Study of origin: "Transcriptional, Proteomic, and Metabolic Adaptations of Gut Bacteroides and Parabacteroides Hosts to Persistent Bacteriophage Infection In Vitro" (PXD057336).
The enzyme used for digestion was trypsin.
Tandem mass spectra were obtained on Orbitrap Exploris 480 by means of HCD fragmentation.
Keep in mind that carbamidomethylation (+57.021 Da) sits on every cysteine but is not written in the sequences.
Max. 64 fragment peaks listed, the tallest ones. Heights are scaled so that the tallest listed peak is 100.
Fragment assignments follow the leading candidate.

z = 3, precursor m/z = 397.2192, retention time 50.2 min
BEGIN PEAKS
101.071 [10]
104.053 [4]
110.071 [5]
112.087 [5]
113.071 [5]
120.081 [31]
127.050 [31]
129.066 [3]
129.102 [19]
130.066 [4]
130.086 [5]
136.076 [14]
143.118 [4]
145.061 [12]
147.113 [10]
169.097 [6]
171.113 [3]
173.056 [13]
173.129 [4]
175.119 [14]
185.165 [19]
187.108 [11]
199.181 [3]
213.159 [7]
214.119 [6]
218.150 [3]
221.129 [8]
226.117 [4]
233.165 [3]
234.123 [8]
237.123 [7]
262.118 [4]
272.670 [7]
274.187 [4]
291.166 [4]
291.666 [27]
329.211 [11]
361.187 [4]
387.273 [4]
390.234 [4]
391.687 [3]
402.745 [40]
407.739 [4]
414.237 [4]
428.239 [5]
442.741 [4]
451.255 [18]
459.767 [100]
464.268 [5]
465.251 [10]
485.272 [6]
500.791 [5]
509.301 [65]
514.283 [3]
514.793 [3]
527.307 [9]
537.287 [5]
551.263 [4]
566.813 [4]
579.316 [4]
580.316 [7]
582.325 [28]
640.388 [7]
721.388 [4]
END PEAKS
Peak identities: 175.119 = y1, 272.670 = y4++, 329.211 = y5++, 402.745 = y6++, 459.767 = y7++, 509.301 = y8++, 566.813 = y9++, 173.056 = b2, 428.239 = y3-NH3, 527.307 = y4-NH3, 640.388 = y5-NH3, 451.255 = y7-NH3++, 500.791 = y8-NH3++, 145.061 = a2, 185.165 = internal-LV-CO, 213.159 = internal-LV, 214.119 = internal-VN, 234.123 = internal-NF-CO, 262.118 = internal-NF, 361.187 = internal-VNF, 112.087 = Imm-R-NH3, 120.081 = Imm-F
Putative peptide: GDVNFLVNRR
Confidence: 99%
Calculated monoisotopic mass: 1188.6364 Da | Intensity explained: 56% | Bonds covered: 7 of 9 | Observed mass: 1188.636 Da | Order not fixed by the main ion series: V7-R9